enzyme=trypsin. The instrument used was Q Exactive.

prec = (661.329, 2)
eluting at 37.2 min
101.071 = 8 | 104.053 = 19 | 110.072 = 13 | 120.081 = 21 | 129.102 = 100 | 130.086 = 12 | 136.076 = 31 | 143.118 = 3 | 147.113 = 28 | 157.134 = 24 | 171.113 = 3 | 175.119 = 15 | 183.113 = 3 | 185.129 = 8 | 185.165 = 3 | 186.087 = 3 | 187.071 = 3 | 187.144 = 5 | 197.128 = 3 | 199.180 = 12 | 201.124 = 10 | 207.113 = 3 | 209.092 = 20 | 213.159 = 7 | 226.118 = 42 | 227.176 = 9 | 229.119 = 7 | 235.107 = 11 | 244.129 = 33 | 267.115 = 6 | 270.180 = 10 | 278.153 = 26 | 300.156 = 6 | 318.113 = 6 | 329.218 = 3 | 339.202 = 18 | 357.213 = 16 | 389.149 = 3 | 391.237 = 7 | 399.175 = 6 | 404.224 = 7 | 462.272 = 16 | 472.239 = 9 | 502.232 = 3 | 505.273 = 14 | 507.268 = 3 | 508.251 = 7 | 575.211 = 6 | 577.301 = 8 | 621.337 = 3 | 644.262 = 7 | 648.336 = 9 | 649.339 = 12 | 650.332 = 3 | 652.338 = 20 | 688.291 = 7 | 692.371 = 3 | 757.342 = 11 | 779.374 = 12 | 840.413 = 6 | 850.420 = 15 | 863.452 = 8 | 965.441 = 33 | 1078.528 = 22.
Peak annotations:
| m/z | ion |
|---|---|
| 104.053 | imm. M |
| 129.102 | y1-H2O+ |
| 130.086 | y1-NH3+ |
| 147.113 | y1+ |
| 157.134 | AL-CO internal |
| 185.129 | AL internal |
| 187.071 | DA internal |
| 201.124 | LD-CO internal |
| 226.118 | b2-H2O+ |
| 229.119 | LD internal |
| 244.129 | b2+ |
| 278.153 | y2+ |
| 300.156 | LDA internal |
| 318.113 | DAM internal |
| 329.218 | a3+ |
| 339.202 | b3-H2O+ |
| 357.213 | b3+ |
| 389.149 | DAMA internal |
| 391.237 | y3+ |
| 462.272 | y4+ |
| 472.239 | b4+ |
| 577.301 | y5+ |
| 648.336 | y6+ |
| 779.374 | y7+ |
| 850.420 | y8+ |
| 965.441 | y9+ |
| 1078.528 | y10+ |
Best hit: DKLDAMADALMK
Posterior probability: 0.99
Mods: none
Chemical formula: C55H96N14O19S2
Explained intensity: 61%
Neutral mass: 1320.643 Da
Stretches of unproven order: D1-K2